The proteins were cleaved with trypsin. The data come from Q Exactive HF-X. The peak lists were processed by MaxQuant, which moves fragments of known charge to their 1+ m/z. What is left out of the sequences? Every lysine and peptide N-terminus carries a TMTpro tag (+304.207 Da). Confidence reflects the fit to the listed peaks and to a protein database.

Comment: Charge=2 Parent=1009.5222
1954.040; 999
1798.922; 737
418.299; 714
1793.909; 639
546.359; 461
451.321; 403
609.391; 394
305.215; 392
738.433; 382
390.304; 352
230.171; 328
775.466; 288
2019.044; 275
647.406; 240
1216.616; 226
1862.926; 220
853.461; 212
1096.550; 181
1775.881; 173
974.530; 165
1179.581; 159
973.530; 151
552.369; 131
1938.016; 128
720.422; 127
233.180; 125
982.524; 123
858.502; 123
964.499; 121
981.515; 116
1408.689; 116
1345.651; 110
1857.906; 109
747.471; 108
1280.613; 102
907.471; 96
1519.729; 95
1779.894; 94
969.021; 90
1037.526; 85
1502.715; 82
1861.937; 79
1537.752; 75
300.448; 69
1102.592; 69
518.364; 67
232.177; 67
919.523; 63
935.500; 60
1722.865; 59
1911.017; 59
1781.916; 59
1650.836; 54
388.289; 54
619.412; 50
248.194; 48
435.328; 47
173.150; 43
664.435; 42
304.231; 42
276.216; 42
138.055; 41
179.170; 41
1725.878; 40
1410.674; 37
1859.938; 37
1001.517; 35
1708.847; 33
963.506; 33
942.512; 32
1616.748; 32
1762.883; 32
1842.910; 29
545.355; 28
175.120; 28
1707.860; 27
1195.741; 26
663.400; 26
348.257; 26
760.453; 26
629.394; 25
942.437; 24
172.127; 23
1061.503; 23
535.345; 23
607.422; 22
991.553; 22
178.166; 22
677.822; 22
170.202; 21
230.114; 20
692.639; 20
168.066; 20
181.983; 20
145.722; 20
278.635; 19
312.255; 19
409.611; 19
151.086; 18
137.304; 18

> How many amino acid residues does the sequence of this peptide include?
12 residues long.

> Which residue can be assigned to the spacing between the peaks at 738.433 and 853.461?
A residue mass of 115.027, that of aspartate (D), matches the observed gap of 115.028.

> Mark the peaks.
451.321 (y1), 552.369 (y2), 609.391 (y3), 738.433 (y4), 853.461 (y5), 981.515 (y6), 1096.550 (y7), 418.299 (b1), 546.359 (b2), 647.406 (b3), 775.466 (b4), 1037.526 (b6), 1280.613 (b8), 535.345 (y2-NH3), 720.422 (y4-H2O), 963.506 (y6-H2O), 964.499 (y6-NH3), 1179.581 (y8-CH4SO), 1408.689 (y10-CH4SO), 629.394 (b3-H2O), 858.502 (b5-CH4SO), 973.530 (b6-CH4SO), 1216.616 (b8-CH4SO), 1345.651 (b9-CH4SO), 390.304 (a1), 518.364 (a2), 619.412 (a3), 747.471 (a4), 305.215 (whole tag), 974.530 (b6-CH4SO+i), 982.524 (y6+i)

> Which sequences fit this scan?
LQTQM[+15.9949]DQDEGTK (prob. 0.99)